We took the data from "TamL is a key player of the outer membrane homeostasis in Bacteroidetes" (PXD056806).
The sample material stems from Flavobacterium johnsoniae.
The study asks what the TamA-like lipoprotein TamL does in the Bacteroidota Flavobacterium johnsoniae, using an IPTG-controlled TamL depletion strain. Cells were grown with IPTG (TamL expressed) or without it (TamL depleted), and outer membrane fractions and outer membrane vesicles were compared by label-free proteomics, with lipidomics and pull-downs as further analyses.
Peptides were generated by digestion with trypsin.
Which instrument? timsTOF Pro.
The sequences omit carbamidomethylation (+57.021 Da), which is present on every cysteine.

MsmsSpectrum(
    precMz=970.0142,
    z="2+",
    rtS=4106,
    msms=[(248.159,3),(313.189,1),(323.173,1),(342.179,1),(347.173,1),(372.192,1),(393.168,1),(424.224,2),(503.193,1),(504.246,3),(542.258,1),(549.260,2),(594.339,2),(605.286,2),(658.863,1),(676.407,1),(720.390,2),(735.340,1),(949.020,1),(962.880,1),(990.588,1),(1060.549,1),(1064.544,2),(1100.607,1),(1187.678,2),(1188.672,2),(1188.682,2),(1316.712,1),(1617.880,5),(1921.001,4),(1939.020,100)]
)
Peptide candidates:
1) GTYSLTQ(deam)PTIRPIFDTK | strong
Chemical formula: C88H139N21O28
Explained intensity: 81%
Cleavages seen: 5 of 16
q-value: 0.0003
Protein match: Quinol:cytochrome c oxidoreductase iron-sulfur protein (SAMN05444388_101280, A0A1M5G6W1)
Protein positions: 466-482
Taxon: Flavobacterium johnsoniae
Observed mass: 1938.014 Da
Order not fixed by the main ion series: G1-Y3, S4-T6, P8-R11, P12-D15, T16-K17
Matched peaks: 248.159 is y_2, 504.246 is b_5-18, 594.339 is y_10^2, 605.286 is b_6-18, 658.863 is y_11^2, 720.390 is y_6, 1187.678 is y_10, 1188.682 is y_10 M+1, 1316.712 is y_11, 1617.880 is y_14, 1939.020 is prec